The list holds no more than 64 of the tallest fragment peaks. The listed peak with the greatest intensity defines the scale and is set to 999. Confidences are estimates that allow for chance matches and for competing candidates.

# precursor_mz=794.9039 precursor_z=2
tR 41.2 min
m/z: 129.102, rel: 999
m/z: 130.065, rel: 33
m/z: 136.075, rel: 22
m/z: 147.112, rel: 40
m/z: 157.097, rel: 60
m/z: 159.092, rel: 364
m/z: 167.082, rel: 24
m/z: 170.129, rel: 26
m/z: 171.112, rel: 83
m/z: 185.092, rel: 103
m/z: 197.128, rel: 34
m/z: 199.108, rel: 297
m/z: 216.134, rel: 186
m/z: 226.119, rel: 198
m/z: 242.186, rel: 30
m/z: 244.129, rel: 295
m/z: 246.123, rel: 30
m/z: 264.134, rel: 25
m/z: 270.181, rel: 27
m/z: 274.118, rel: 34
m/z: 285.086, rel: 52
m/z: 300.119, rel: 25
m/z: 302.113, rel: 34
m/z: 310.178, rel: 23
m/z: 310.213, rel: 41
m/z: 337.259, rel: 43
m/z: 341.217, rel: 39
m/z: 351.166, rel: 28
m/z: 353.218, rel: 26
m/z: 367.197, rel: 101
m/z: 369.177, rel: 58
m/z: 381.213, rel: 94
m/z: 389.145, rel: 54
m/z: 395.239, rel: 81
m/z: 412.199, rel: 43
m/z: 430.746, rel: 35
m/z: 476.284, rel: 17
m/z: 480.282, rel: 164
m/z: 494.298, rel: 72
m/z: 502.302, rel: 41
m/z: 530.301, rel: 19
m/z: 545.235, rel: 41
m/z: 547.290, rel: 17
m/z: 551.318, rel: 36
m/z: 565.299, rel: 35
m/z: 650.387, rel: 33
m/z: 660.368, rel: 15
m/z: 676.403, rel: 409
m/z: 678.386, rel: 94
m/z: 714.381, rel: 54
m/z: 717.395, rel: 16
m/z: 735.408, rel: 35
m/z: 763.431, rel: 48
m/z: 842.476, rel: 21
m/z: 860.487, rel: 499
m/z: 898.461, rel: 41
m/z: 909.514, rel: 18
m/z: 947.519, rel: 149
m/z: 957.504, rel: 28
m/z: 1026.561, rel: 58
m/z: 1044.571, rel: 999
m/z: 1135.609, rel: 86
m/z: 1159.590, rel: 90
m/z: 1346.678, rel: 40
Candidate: [Carbamidomethyl]-VSWDPSPSPVLGYK
Assignment confidence: 0.90
Theoretical neutral mass: 1587.7933 Da; Intensity explained: 82%; Bond coverage: 12 of 13; From protein: Collagen alpha-1(XII) chain (Col12a1, Q60847); Observed mass: 1587.793 Da; Order not shown by the fragments: P9-V10
Explained peaks: a1 at 129.102, Imm-Y at 136.075, y1 at 147.112, b1 at 157.097, Imm-W at 159.092, int(PS-H2O) at 167.082, int(LG) at 171.112, int(PS) at 185.092, int(PV) at 197.128, a2 at 216.134, b2-H2O at 226.119, b2 at 244.129, int(SW-CO) at 246.123, int(VLG) at 270.181, int(SW) at 274.118, int(DPS) at 300.119, int(WD) at 302.113, y2 at 310.178, int(PVL) at 310.213, y3 at 367.197, int(PSPS) at 369.177, int(PSPV) at 381.213, int(SWD) at 389.145, b3-H2O at 412.199, y8++ at 430.746, y4 at 480.282, int(PSPVL) at 494.298, int(PVLGY) at 530.301, b4 at 545.235, int(PSPVLG) at 551.318, int(PSPSPV) at 565.299, y6 at 676.403, y7 at 763.431, y8-H2O at 842.476, y8 at 860.487, y9 at 947.519, y10-H2O at 1026.561, y10 at 1044.571, y11 at 1159.590

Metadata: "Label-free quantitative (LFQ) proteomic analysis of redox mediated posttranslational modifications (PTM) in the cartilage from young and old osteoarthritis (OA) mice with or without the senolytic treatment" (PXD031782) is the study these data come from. Sample organism: Mus musculus. The sample: strain: C57BL/6; material: knee joint cartilage; health: osteoarthritis (anterior cruciate ligament transection). For digestion, trypsin was used. The mass spectrometer used for acquisition was Q Exactive HF.